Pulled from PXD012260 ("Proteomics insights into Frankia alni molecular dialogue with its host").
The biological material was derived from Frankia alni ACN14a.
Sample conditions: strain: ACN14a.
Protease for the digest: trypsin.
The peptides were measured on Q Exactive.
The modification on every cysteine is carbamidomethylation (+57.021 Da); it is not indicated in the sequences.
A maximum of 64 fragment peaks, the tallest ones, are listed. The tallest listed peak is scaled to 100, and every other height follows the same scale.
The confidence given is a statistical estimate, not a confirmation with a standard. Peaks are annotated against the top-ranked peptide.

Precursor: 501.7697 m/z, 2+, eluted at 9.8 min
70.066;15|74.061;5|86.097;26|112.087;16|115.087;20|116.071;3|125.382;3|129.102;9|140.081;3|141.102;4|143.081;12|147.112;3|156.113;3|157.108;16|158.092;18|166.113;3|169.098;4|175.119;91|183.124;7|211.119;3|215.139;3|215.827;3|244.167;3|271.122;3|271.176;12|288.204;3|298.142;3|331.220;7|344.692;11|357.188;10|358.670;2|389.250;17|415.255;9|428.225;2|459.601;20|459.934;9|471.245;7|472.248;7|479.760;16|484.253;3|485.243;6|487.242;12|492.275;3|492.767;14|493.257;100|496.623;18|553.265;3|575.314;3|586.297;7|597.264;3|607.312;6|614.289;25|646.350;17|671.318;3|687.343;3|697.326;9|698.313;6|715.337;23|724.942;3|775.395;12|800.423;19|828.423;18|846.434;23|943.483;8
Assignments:
  493.257 precursor-NH3++
  175.119 y1
  86.097 imm. L/I
  614.289 b6
  846.434 y8
  715.337 b7
  800.423 a8
  158.092 y1-NH3
  828.423 b8
  389.250 y3
  646.350 y6
  112.087 imm. R-NH3
  157.108 y1-H2O
  492.767 precursor-H2O++
  271.176 y2-NH3
  775.395 y7
  357.188 b3
  697.326 b7-H2O
  586.297 a6
  485.243 b5
  698.313 b7-NH3
  74.061 imm. T
  597.264 b6-NH3
  687.343 a7
  288.204 y2
  211.119 b2-NH3
  215.139 int. TL
  575.314 y5
  428.225 b4
Hits: {"RAEAGETLR": "99%"}
PTMs: none; Chemical formula: C40H71N15O15; Theoretical neutral mass: 1001.5254 Da; Precursor mass error: -0.6 ppm; Protein's organism: Frankia alni